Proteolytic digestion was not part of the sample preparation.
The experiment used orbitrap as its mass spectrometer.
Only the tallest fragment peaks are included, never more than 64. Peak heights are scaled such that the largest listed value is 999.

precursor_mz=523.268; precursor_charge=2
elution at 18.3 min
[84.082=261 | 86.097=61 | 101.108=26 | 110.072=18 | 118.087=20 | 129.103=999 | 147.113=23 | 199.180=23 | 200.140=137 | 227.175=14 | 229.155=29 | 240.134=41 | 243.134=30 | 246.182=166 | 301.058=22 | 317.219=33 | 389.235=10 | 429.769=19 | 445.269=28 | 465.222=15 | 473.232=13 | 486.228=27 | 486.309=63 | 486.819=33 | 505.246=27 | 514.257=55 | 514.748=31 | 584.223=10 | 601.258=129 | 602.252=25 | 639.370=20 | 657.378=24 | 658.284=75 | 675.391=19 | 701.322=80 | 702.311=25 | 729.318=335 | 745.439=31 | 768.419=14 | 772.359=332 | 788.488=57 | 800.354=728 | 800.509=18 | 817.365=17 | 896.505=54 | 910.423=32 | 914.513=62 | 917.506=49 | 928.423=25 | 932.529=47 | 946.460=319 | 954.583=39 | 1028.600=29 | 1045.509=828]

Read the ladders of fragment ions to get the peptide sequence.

The uncharged mass of the precursor at m/z 523.268 (2+) is 1044.521 Da.

y series, reading in from the C-terminus, initial value water plus a proton (19.018):
y1 118.087: +99.069 = V
y2 246.182: +128.095 = K
y3 317.219: +71.037 = A
Last y ion to MH+: 728.31 = an unread stretch

b series, read from the N-terminus, starting from a proton (1.007):
b? 486.228: +485.221 = an unread stretch
b? 601.258: +115.030 = D
b? 658.284: +57.026 = G
b? 729.318: +71.034 = A
b? 800.354: +71.036 = A
MH+ less water exceeds the last b ion by 227.16, corresponding to a gap that could be K + V

The steps fix {485.221}DGAAKV, where a mass stands for residues that they leave open.

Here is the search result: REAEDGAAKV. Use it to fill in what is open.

485.221: REAE, 485.223 by calculation
Whole peptide: calculated 1044.520 Da, measured 1044.521.

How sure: confident
Fragment assignments: Imm-K-17 = 84.082, Imm-K = 101.108, y1 = 118.087, y2-17 = 229.155, y2 = 246.182, y3 = 317.219, b4 = 486.228, b5 = 601.258, b6 = 658.284, a7 = 701.322, b7 = 729.318, a8 = 772.359, b8 = 800.354